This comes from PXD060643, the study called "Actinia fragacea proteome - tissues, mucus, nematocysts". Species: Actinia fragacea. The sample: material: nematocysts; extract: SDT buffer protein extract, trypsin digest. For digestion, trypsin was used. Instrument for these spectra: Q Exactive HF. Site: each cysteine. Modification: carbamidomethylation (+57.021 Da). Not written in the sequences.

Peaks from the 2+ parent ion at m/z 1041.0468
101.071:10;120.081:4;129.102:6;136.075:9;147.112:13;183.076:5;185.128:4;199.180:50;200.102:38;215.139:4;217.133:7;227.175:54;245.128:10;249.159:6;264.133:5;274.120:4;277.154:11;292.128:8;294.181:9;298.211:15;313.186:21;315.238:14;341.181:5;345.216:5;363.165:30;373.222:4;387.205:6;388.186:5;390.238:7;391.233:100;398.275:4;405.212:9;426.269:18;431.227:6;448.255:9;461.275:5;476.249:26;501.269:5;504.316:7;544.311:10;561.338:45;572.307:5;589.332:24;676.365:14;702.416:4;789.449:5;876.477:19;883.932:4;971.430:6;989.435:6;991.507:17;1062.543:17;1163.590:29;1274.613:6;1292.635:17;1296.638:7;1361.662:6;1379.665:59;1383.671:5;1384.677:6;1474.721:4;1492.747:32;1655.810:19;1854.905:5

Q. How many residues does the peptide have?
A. Its length is 19 residues.

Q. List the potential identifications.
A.
1. IIAQYLSETADSLDGLPFK | very strong, 99%

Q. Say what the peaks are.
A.
- immonium Q, 101.071
- immonium F, 120.081
- y1-H2O, 129.102
- immonium Y, 136.075
- y1, 147.112
- internal IA, 185.128
- a2, 199.180
- internal AQ, 200.102
- internal PF-CO, 217.133
- b2, 227.175
- internal PF, 245.128
- internal QY-CO, 264.133
- y2-NH3, 277.154
- internal QY, 292.128
- y2, 294.181
- b3, 298.211
- internal IAQ, 313.186
- internal AQY, 363.165
- y3-H2O, 373.222
- y3, 391.233
- a4, 398.275
- internal QYL, 405.212
- b4, 426.269
- internal IAQY, 476.249
- y4, 504.316
- y5-NH3, 544.311
- y5, 561.338
- b5-NH3, 572.307
- b5, 589.332
- y6, 676.365
- b6, 702.416
- b7, 789.449
- y8, 876.477
- y16-NH3++, 883.932
- y9, 991.507
- y10, 1062.543
- y11, 1163.590
- b12-H2O, 1274.613
- b12, 1292.635
- y13-H2O, 1361.662
- y13, 1379.665
- y14, 1492.747
- y15, 1655.810
- y17, 1854.905

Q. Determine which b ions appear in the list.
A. b2, b3, b4, b5, b6, b7 and b12.

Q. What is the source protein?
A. Nicotinamide phosphoribosyltransferase (LOC116302032, A0A6P8IK00, Actinia tenebrosa), residues 160 to 178 (shared; other genes: 1).

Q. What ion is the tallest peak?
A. m/z 391.233 is y3: the last 3 residues (PFK), charge 1+.

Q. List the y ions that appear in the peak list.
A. y1, y2, y3, y4, y5, y6, y8, y9, y10, y11, y13, y14, y15 and y17.